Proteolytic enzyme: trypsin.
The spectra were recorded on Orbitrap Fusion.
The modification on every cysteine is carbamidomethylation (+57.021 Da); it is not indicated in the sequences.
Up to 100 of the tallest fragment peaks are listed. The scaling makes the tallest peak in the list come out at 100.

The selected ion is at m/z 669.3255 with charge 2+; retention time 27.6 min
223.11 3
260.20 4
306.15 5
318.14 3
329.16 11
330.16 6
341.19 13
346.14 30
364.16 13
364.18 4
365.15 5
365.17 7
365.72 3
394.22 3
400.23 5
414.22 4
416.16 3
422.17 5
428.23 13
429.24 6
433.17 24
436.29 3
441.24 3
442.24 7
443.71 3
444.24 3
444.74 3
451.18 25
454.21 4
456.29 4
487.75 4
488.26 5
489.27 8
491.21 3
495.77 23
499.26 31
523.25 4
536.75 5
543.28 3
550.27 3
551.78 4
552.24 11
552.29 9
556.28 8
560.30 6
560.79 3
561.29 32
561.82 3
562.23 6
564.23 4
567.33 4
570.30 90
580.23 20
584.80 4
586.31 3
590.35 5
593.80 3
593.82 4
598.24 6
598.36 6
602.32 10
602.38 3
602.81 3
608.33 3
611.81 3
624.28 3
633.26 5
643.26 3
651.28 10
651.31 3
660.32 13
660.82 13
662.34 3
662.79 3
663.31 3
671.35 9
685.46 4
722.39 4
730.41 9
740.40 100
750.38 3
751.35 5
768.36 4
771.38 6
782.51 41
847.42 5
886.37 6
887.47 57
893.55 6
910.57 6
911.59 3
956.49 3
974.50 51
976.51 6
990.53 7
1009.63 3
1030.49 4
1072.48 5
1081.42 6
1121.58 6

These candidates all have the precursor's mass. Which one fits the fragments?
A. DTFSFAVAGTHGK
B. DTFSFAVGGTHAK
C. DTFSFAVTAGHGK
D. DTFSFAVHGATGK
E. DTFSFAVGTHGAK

A
Per candidate, the matched b and y ions number 16 for A, 13 for B, 14 for C, 13 for D and 13 for E.

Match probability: 0.99
Peak labels: 341.19 is y3 | 346.14 is b3-H2O | 364.16 is b3 | 433.17 is b4-H2O | 442.24 is y4 | 444.24 is y9^2 | 444.74 is y9^2 iso1 | 451.18 is b4 | 487.75 is y10^2 | 499.26 is y5 | 552.29 is y6-H2O | 561.29 is y11^2 | 570.30 is y6 | 580.23 is b5-H2O | 598.24 is b5 | 602.81 is y12-H2O^2 | 611.81 is y12^2 | 651.28 is b6-H2O | 660.32 is precursor-H2O^2 | 660.82 is precursor-NH3^2 | 722.39 is y8-H2O | 740.40 is y8 | 768.36 is b7 | 887.47 is y9 | 956.49 is y10-H2O | 974.50 is y10 | 1121.58 is y11